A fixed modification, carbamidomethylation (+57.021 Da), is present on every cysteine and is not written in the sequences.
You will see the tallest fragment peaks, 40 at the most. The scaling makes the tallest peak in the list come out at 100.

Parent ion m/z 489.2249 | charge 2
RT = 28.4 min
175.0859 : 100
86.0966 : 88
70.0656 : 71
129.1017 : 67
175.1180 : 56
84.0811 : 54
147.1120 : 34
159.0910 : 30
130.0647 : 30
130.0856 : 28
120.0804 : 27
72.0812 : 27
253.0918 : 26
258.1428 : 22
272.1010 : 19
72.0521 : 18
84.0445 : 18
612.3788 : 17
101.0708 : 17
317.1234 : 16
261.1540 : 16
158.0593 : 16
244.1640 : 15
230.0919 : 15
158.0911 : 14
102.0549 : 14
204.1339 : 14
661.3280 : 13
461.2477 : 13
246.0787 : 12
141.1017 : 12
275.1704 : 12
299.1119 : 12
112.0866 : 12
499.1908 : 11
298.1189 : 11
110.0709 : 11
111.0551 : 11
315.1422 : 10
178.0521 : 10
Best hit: W[Oxidation]NAEWQK (70%)
Precursor neutral mass: 976.435 Da
Fragment matches: 147.1120 [y1 +K], 275.1704 [y2 +Q], 461.2477 [y3 +W], 661.3280 [y5 +AE], 317.1234 [b2 +W[Oxidation]N], 129.1017 [y1-H2O], 130.0856 [y1-NH3], 258.1428 [y2-NH3], 299.1119 [b2-H2O], 499.1908 [b4-H2O], 175.0859 [a1], 84.0445 [immonium E-H2O], 84.0811 [immonium K-NH3], 101.0708 [immonium Q], 102.0549 [immonium E], 159.0910 [immonium W]

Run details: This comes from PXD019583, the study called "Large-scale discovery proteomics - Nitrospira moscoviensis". This one is from Nitrospira moscoviensis. Experimental condition: run type: fraction series; strain: M-1; genome: NZ_CP011801.1; material: cells; medium: NOB mineral salts medium with nitrite; setting: membrane bioreactor, steady state; extract: soluble protein fraction, high pH reversed-phase fractionated; fraction: high pH fraction 3. Protease for the digest: trypsin. Acquisition instrument: Q Exactive.